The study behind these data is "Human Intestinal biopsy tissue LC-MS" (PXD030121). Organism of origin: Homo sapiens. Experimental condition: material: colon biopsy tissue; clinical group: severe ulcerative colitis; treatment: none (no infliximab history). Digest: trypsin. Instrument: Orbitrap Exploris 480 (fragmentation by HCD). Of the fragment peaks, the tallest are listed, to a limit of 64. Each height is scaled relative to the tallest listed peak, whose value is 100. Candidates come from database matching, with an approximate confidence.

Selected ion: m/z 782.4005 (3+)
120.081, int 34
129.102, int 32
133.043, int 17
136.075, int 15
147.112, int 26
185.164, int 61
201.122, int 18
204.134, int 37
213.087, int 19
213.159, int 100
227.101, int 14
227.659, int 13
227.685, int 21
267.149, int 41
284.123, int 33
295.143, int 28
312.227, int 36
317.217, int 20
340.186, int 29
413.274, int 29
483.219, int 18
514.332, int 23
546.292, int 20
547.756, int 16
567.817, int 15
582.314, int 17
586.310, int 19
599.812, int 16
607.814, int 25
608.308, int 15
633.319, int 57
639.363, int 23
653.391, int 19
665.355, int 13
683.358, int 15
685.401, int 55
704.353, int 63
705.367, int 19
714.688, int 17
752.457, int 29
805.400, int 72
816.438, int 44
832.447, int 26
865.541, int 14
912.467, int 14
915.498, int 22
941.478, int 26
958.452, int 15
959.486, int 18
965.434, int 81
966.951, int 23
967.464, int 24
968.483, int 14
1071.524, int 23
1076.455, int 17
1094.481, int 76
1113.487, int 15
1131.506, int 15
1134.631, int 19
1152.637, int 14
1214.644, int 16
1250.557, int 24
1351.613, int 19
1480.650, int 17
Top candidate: VLVTPELLETGVEC[Carbamidomethyl]TASNDLGK
Confidence: almost certain, 99%
Other possibilities: nothing close
Molecular formula: C100H169N25O37S
Protein match: Cell surface glycoprotein MUC18 (MCAM, P43121)
Residues: 486-507
Protein's organism: Homo sapiens
Peptide ends: one end was not made by the enzyme
Fragment matches:
mz,ion
147.112,y1
204.134,y2
317.217,y3
546.292,y5
633.319,y6
704.353,y7
805.400,y8
965.434,y9
483.219,y9(2+)
1094.481,y10
1250.557,y12
1351.613,y13
1480.650,y14
966.951,y18(2+)
213.159,b2
312.227,b3
413.274,b4
639.363,b6
752.457,b7
865.541,b8
1152.637,b11
129.102,y1-H2O
1076.455,y10-H2O
958.452,y18-NH3(2+)
1134.631,b11-H2O
185.164,a2
201.122,int. VT
227.101,int. PE
340.186,int. PEL
582.314,int. PELLE
683.358,int. PELLET
133.043,immonium C(cam)